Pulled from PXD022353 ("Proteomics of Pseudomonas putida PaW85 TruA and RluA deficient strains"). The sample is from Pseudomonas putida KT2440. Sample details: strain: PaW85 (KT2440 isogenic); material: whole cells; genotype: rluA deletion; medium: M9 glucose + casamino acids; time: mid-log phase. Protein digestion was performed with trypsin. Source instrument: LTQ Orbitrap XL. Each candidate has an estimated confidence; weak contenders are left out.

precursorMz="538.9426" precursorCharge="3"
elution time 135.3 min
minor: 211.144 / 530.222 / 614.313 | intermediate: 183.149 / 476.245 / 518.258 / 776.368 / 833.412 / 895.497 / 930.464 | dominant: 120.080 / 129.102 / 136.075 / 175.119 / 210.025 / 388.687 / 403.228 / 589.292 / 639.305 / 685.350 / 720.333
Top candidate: AKGEDIAPLMADVER
Chance of being right: 0.98
Close rivals: nothing close
Elemental formula: C68H115N19O24S; Calculated monoisotopic mass: 1613.8083 Da; Error: -1.4 ppm; Matched intensity: 60%; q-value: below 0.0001; Protein match: Serine--tRNA ligase (serS, Q88FT2); Protein's organism: Pseudomonas putida
Ions assigned: 175.119 y1, 403.228 y3, 518.258 y4, 589.292 y5, 720.333 y6, 833.412 y7, 930.464 y8, 614.313 b6, 685.350 b7, 120.080 b3-18^2+, 183.149 int(PL-28), 211.144 int(PL)